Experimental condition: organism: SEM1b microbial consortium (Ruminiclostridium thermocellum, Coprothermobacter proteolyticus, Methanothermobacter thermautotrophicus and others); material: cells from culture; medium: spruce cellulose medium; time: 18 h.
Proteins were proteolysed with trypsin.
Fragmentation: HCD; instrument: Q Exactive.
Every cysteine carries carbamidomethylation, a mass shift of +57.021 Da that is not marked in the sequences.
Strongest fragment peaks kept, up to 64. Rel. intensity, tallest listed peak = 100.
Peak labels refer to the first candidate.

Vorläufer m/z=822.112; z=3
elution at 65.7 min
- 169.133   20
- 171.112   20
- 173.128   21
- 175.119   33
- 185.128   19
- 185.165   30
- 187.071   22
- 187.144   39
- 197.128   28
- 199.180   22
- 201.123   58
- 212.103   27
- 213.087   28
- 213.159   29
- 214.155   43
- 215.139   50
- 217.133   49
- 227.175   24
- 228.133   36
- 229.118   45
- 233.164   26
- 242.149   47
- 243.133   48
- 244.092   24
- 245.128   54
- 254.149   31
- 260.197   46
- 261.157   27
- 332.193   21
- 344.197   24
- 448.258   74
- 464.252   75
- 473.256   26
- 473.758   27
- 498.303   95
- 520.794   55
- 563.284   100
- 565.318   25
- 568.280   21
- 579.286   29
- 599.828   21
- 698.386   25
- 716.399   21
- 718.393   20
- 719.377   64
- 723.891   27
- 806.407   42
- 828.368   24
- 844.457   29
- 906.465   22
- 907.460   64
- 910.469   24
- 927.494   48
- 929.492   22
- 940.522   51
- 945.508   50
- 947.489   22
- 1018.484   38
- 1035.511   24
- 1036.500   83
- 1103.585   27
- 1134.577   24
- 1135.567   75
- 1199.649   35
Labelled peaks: 260.197 -> y2, 448.258 -> y4, 563.284 -> y5, 719.377 -> y7, 806.407 -> y8, 907.460 -> y9, 1036.500 -> y10, 1135.567 -> y11, 568.280 -> y11 2+, 242.149 -> b2, 716.399 -> b6, 844.457 -> b7, 945.508 -> b8, 1018.484 -> y10-H2O, 1103.585 -> y21-NH3 2+, 698.386 -> b6-H2O, 927.494 -> b8-H2O, 1199.649 -> b11-NH3, 214.155 -> a2
Best match: QILM(+15.99)TLQTIASLVETSGVN(+0.98)GMLK
Confidence: secure
Alternatives: none found
Mods: oxidation on M4 and deamidation on N19; Explained intensity: 39%; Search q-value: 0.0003; Order taken from the database: Q1-I2, L3-L6, I9-L12, G17-V18, G20-M21, L22-K23